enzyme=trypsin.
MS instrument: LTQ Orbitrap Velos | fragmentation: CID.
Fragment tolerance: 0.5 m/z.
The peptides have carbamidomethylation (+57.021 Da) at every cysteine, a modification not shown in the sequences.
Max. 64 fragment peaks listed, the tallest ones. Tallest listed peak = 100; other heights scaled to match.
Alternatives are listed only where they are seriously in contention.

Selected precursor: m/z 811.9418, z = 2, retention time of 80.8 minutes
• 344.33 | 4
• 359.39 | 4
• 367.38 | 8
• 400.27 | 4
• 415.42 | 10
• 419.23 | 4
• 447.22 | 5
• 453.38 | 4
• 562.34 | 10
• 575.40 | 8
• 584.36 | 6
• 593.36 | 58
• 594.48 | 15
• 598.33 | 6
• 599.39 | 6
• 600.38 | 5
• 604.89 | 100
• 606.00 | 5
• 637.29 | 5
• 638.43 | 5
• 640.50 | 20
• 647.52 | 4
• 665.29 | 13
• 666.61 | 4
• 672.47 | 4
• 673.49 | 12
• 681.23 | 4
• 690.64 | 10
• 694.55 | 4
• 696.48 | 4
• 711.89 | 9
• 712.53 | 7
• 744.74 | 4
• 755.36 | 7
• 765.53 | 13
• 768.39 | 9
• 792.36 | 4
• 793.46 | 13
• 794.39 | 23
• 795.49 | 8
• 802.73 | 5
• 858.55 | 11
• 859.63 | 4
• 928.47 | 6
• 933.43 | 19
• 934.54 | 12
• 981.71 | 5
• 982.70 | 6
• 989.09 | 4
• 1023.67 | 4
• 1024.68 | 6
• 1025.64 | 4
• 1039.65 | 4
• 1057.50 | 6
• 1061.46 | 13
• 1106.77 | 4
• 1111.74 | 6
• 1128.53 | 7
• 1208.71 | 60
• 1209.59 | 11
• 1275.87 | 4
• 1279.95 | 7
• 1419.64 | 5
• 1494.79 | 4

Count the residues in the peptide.
It has 15 residues.

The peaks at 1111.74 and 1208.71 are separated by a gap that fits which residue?
The peaks are 96.97 apart, matching proline (P) with residue mass 97.05.

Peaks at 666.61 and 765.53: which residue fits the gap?
The two peaks differ by 98.92; this matches valine (V), residue mass 99.07.

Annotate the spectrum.
647.52 y5 | 858.55 y7 +NP | 1111.74 y10 +PGV | 1208.71 y11 +P | 604.89 y11²⁺ | 1279.95 y12 +A | 640.50 y12²⁺ | 344.33 b3 +LMV | 415.42 b4 +A | 666.61 b7 +PPG | 765.53 b8 +V | 859.63 y7 isotope | 1209.59 y11 isotope

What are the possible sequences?
LMVAPPGVNPELMVR
Assignment confidence: 99%